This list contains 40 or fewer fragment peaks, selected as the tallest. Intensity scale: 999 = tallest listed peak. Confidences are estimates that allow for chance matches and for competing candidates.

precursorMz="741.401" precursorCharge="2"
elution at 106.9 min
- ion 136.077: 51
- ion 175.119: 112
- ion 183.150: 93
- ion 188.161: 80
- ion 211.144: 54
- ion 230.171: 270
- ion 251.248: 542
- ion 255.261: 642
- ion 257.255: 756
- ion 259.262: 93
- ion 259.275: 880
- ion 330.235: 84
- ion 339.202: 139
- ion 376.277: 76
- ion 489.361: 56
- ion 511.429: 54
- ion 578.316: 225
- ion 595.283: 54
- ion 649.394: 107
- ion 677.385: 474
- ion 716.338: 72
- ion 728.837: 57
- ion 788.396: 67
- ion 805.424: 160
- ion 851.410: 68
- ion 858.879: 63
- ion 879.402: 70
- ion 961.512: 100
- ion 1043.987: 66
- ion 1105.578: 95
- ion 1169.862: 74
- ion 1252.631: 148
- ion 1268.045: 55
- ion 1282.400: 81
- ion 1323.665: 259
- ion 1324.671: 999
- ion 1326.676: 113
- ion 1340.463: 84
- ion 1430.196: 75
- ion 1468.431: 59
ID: [TMT6plex]-GAYGVPIQYER (prob. 0.99)
Modifications: a TMT 6/10/11-plex tag on the N-terminus
Formula: C65[13C]4H105N16[15N]O19
Monoisotopic mass: 1480.7877 Da
Share of listed intensity explained: 21%
Bond coverage: 5 of 10
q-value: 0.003
Taxon: Mytilus galloprovincialis
Precursor neutral mass: 1480.787 Da
Order not fixed by the main ion series: G1-Y3, P6-I7, Q8-E10
Fragment annotation:
136.077,imm. Y
175.119,y1
230.171,cleaved tag
330.235,a2
578.316,b4
595.283,y4
677.385,b5
788.396,y6-NH3
805.424,y6
961.512,y8

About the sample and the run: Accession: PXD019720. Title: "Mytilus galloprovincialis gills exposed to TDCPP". Sample: Mytilus galloprovincialis. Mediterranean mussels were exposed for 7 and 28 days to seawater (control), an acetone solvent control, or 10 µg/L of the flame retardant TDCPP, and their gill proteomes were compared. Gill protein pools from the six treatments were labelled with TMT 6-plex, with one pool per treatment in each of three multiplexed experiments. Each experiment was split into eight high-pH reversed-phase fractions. Experimental condition: run type: fraction series; material: gills; mixed conditions: control, solvent control (acetone) and TDCPP 10 µg/L at 7 and 28 days; extract: high pH reversed-phase peptide fraction; fraction: fraction 3. The proteins were cleaved with trypsin. Recorded on LTQ Orbitrap Elite.